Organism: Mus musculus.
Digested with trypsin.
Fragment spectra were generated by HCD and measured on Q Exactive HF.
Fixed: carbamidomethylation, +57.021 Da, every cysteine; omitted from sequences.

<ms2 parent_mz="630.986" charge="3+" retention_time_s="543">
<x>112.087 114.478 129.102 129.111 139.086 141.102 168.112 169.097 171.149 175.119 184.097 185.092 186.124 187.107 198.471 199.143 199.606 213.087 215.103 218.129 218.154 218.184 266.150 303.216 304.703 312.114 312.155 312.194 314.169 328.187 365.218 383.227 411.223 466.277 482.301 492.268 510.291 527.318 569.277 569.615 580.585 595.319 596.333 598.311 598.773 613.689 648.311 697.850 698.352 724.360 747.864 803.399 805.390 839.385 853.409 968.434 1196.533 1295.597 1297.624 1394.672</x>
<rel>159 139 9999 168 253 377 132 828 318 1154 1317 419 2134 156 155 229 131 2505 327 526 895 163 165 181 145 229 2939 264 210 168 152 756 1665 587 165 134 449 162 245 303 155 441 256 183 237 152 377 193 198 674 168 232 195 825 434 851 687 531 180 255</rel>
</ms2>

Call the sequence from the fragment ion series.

For the precursor at m/z 630.986 in charge state 3+, the neutral mass is 1889.936 Da.

Starting from water plus a proton (19.018), the y series reads from the C-terminus:
y1 175.119: +156.101 = R
y2 303.216: +128.097 = K
y3 466.277: +163.061 = Y
y4 595.319: +129.042 = E
y5 724.360: +129.041 = E
y6 839.385: +115.025 = D
y7 968.434: +129.049 = E
y? 1196.533: +228.099 = possibly D + L/I, or E + V, or M + P, or N + N
y? 1295.597: +99.064 = V
y? 1394.672: +99.075 = V
Intact peptide (MH+) less the final y ion: 496.27 = unidentified residues

b-ion series, N-terminus onward, starting at 1.007 (a proton):
b2 186.124: +185.117 = possibly G + K
b? 596.333: +410.209 = unidentified residues

Joining the ladders at b 186.124 and y 1394.672: 311.15 = unidentified residues

Sequence with mass gaps: [185.117 Da][311.15 Da]VV[228.099 Da]EDEEYKR.

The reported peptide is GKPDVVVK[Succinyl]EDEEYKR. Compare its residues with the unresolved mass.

GK accounts for the 185.117 gap (calc. 185.116).
PDV accounts for the 311.15 gap (calc. 311.148).
K[Succinyl] accounts for the 228.099 gap (calc. 228.111).
The peptide's calculated mass is 1889.937 Da.

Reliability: 99%
Matched peaks: 175.119 y1, 303.216 y2, 466.277 y3, 595.319 y4, 724.360 y5, 839.385 y6, 968.434 y7, 1196.533 y8, 598.773 y8^2+, 1295.597 y9, 648.311 y9^2+, 1394.672 y10, 697.850 y10^2+, 853.409 y13^2+, 569.277 y13^3+, 186.124 b2, 199.606 b4^2+, 596.333 b6, 168.112 b2-H2O, 169.097 b2-NH3, 266.150 b3-NH3, 312.155 int PDV, 314.169 int DVV, 411.223 int PDVV, 510.291 int PDVVV, 112.087 R-NH3 immonium, 569.615 y13^3+ iso1, 698.352 y10^2+ iso1